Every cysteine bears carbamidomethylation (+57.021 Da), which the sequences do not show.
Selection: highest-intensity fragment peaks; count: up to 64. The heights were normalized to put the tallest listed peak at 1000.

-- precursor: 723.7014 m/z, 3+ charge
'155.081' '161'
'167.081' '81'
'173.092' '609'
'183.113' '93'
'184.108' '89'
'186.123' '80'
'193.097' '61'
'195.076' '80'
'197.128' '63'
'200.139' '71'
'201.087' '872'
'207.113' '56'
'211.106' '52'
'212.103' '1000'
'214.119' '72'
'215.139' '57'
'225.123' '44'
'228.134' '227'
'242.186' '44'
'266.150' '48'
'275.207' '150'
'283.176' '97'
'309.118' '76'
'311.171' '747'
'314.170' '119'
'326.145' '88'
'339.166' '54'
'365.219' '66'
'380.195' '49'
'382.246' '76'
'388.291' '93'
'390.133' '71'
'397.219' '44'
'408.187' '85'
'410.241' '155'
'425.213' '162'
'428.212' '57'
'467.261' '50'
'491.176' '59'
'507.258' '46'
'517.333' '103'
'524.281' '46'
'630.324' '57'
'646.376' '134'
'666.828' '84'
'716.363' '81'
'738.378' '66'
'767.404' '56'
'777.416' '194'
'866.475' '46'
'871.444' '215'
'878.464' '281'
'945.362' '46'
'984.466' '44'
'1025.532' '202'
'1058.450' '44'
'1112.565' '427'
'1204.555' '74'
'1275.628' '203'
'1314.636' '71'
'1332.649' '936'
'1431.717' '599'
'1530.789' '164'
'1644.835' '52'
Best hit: AEINPNVVGYSFTMEEIKK
Confidence: 0.99
Alternatives: none close
Mods: none; Elemental formula: C97H153N23O31S; Mass error: +0.0 ppm; Explained intensity: 84%; Order taken from the database: A1-E2
Fragment ions:
| m/z | ion |
|---|---|
| 212.103 | internal-NP |
| 1332.649 | y11 |
| 201.087 | b2 |
| 311.171 | internal-PNV |
| 173.092 | a2 |
| 1431.717 | y12 |
| 1112.565 | y9 |
| 878.464 | y7 |
| 228.134 | internal-IN |
| 871.444 | y15^2+ |
| 1275.628 | y10 |
| 1025.532 | y8 |
| 777.416 | y6 |
| 1530.789 | y13 |
| 425.213 | internal-NPNV |
| 410.241 | internal-PNVV |
| 275.207 | y2 |
| 646.376 | y5 |
| 314.170 | b3 |
| 517.333 | y4 |
| 388.291 | y3 |
| 184.108 | internal-NP-CO |
| 326.145 | internal-NPN |
| 666.828 | y11^2+ |
| 716.363 | y12^2+ |
| 186.123 | internal-NV-CO |
| 214.119 | internal-NV |
| 1314.636 | y11-H2O |
| 200.139 | internal-IN-CO |
| 390.133 | internal-MEE |
| 738.378 | b7 |
| 491.176 | internal-TMEE |
| 630.324 | internal-PNVVGY |
| 428.212 | b4 |
| 1644.835 | y14 |
| 467.261 | internal-PNVVG |
| 507.258 | b5-H2O |
| 242.186 | internal-IK |

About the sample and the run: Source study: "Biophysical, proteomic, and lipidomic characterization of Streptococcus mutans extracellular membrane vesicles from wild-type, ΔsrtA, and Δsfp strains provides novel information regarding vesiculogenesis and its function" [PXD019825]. This sample is of Streptococcus mutans serotype C origin. Experimental condition: material: cytoplasmic membrane; medium: Terleckyj defined medium; genotype: srtA deletion. Proteolytic enzyme: trypsin. Which instrument? Q Exactive HF.